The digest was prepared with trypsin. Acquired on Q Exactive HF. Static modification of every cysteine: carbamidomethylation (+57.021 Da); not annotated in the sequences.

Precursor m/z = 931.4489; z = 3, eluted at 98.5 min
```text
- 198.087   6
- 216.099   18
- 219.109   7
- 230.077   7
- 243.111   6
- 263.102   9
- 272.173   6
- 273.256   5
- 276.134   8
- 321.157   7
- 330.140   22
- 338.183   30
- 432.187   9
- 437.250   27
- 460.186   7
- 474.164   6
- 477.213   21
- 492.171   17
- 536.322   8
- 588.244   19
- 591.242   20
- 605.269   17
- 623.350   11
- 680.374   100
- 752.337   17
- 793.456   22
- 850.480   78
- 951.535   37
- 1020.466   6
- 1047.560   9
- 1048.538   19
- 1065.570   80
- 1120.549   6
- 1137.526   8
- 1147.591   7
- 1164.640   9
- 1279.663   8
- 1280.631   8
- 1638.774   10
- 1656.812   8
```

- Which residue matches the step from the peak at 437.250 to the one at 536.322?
  A difference of 99.072 is observed; it matches valine (V), residue mass 99.068.

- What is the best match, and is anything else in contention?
  SGGQFQFGQTVGGDFDVNTGLGSVVYR (firm)

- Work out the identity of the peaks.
    198.087 internal-NT-H2O
  216.099 internal-NT
  230.077 internal-GGD
  243.111 internal-GGQ
  263.102 internal-DF
  276.134 internal-QF
  321.157 y2-NH3
  330.140 b4
  338.183 y2
  437.250 y3
  460.186 b5-NH3
  477.213 b5
  536.322 y4
  588.244 b6-NH3
  605.269 b6
  623.350 y5
  680.374 y6
  752.337 b7
  793.456 y7
  850.480 y8
  951.535 y9
  1020.466 b10-H2O
  1047.560 y10-H2O
  1048.538 y10-NH3
  1065.570 y10
  1137.526 b11
  1164.640 y11
  1279.663 y12
  1638.774 y16-NH3

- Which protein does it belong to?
  HtaA domain-containing protein (PWF71_02330, A0AAJ5VC56, Microbacterium maritypicum), residues 930 to 956.